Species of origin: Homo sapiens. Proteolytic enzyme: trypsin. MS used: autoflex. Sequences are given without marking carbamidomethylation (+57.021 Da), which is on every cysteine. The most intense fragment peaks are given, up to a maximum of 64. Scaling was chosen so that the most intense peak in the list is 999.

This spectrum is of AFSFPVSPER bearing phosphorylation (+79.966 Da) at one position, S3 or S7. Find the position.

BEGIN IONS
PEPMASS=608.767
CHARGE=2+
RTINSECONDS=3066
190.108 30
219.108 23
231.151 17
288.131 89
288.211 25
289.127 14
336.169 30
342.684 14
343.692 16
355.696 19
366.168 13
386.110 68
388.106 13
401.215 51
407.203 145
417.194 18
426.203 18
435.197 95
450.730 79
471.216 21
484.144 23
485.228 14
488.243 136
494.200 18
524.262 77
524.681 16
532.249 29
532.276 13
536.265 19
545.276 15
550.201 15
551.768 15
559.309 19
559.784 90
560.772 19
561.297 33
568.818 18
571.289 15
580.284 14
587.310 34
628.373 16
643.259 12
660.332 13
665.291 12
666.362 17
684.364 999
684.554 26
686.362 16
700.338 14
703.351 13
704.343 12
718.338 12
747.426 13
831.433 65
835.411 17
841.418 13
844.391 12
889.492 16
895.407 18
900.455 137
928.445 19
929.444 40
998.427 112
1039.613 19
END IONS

The site is S3, that is, AFS[+79.9663]FPVSPER. The assignment to S3 agrees with b3+ at 386.110, y4+ at 488.243 and y6+ at 684.364, while the assignment to S7 does not.

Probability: 99%
Interpreted peaks: [(219.108, "b2+"), (288.131, "b3-H3PO4+"), (342.684, "y6++"), (386.110, "b3+"), (401.215, "y3+"), (435.197, "b4-H3PO4+"), (450.730, "y8-H3PO4++"), (471.216, "y4-NH3+"), (488.243, "y4+"), (524.262, "y9-H3PO4++"), (532.249, "b5-H3PO4+"), (559.784, "precursor-H3PO4++"), (587.310, "y5+"), (666.362, "y6-H2O+"), (684.364, "y6+"), (831.433, "y7+"), (900.455, "y8-H3PO4+"), (998.427, "y8+")]